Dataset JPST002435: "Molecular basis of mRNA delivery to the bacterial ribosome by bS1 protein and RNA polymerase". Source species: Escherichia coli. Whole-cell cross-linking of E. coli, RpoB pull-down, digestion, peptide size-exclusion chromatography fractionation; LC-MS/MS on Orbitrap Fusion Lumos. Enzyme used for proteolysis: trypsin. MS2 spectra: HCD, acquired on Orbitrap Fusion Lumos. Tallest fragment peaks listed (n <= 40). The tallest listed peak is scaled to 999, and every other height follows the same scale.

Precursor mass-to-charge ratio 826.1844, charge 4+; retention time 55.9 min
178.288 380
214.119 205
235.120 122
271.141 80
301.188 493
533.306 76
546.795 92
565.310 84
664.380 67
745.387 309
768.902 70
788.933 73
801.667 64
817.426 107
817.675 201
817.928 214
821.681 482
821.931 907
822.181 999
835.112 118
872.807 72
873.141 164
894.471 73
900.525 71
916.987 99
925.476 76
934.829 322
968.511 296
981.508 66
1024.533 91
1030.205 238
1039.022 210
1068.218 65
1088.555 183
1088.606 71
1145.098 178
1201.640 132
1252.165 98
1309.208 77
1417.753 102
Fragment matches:
533.31	y5+
745.39	y7+ +PD
546.80	y10++ +PHI
916.99	y17++
981.51	y18++ +E
1039.02	y19++ +D
1088.56	y20++ +V
1145.10	y21++ +L
1201.64	y22++ +L
1252.17	y23++ +T
835.11	y23+++
872.81	y24+++ +L
934.83	y26+++ +GE
968.51	y27+++ +T
1030.21	y29+++ +GQ
1068.22	y30+++ +N
214.12	b2+ +VN
271.14	b3+ +G
821.68	precursor-H2O++++
821.93	precursor-NH3++++
235.12	int PH
822.18	precursor-NH3++++ isotope
873.14	y24+++ isotope
Ranking: {"VNGQTGELTLLVDEAELAAREPHIPDLSASR": "confident"}
PTMs: none
Theoretical neutral mass: 3300.6950 Da
Intensity explained: 70%
Cleavages seen: 16 of 30
Protein's organism: Escherichia coli
Stretches of unproven order: G6-E7, A15-E21, P22-I24, P25-D26, L27-R31